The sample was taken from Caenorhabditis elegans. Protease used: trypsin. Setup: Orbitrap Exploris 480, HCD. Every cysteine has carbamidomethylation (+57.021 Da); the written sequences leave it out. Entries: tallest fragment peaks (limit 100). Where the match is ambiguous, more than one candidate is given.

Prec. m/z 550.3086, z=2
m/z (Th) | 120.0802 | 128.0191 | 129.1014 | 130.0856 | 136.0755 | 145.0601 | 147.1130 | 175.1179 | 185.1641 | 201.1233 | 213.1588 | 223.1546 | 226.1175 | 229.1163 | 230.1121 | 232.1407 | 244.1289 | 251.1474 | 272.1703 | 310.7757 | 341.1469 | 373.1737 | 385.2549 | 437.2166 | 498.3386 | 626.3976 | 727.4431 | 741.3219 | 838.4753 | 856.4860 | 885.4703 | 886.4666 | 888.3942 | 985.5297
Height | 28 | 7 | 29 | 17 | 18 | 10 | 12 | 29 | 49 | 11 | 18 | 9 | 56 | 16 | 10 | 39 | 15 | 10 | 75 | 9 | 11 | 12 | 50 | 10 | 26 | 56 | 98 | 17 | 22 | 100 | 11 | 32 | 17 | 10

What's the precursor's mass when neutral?
1098.603 Da. Working: subtract the proton mass 1.00728 from the m/z, then multiply by 2.

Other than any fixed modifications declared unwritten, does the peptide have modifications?
No, there is none to report.

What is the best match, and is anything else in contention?
GSVETQILPR
Estimated confidence: confident, 99%

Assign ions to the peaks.
b2 (145.06); y1 (175.12); internal VE-CO (201.12); b3-H2O (226.12); internal VE (229.12); internal TQ (230.11); b3 (244.13); y2 (272.17); b4 (373.17); y3 (385.25); y4 (498.34); y5 (626.40); y6 (727.44); y7-H2O (838.48); y7 (856.49)

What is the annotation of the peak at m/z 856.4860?
At m/z 856.4860 the ion is y7, which denotes the last 7 residues (ETQILPR), charge 1+.